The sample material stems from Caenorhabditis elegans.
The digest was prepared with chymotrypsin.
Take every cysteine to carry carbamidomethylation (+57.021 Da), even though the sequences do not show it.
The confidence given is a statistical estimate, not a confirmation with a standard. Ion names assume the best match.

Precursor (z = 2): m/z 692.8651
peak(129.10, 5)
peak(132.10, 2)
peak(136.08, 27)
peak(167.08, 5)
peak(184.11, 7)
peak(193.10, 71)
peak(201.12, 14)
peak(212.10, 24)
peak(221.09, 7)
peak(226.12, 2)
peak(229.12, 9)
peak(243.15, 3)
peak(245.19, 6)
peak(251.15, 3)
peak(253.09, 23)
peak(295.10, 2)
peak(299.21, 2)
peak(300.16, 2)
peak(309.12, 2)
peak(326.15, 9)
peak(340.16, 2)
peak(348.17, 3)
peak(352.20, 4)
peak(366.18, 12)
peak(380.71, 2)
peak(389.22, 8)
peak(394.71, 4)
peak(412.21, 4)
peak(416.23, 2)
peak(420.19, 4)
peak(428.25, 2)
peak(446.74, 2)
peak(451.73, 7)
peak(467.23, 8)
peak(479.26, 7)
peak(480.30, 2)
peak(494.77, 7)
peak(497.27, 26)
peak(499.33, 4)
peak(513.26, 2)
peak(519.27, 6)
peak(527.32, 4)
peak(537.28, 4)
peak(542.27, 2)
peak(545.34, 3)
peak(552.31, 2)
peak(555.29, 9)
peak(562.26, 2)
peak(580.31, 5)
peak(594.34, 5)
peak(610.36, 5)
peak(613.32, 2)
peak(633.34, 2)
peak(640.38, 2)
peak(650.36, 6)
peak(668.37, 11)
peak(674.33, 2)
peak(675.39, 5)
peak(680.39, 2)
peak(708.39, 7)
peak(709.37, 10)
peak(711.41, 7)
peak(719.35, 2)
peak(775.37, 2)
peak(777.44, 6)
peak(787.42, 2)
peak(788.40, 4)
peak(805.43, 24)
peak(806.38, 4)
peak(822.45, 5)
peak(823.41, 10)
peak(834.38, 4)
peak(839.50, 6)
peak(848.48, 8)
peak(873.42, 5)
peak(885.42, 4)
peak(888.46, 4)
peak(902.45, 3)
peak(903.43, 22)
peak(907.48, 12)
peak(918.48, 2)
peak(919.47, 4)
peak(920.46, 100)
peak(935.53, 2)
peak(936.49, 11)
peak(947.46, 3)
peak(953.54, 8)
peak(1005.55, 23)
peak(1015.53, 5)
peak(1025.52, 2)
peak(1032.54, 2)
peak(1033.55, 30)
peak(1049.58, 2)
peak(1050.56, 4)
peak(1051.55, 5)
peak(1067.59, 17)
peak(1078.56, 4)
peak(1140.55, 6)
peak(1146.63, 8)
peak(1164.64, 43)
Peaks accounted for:
132.10: y1+
136.08: immonium Y
193.10: a2+
221.09: b2+
245.19: y2+
326.15: PNN internal
352.20: TIH internal
366.18: IHD internal
467.23: TIHD internal
479.26: y4-H2O+
480.30: KTIH internal
497.27: y4+
513.26: b9++
555.29: PNNKT internal
562.26: b10-NH3++
610.36: y5+
668.37: PNNKTI internal
674.33: b6+
711.41: y6+
775.37: b7+
839.50: y7+
888.46: b8+
935.53: y8-H2O+
953.54: y8+
1025.52: b9+
1049.58: y9-H2O+
1050.56: y9-NH3+
1067.59: y9+
1140.55: b10+
1146.63: y10-H2O+
1164.64: y10+
Candidate: GYPNNKTIHDLL
ID confidence: 0.99
Not ruled out: none
PTMs: none; Elemental formula: C62H97N17O19; Error: +0.7 ppm; Explained intensity: 38%; Backbone bonds with an ion: 10 of 11; Neutral mass: 1383.716 Da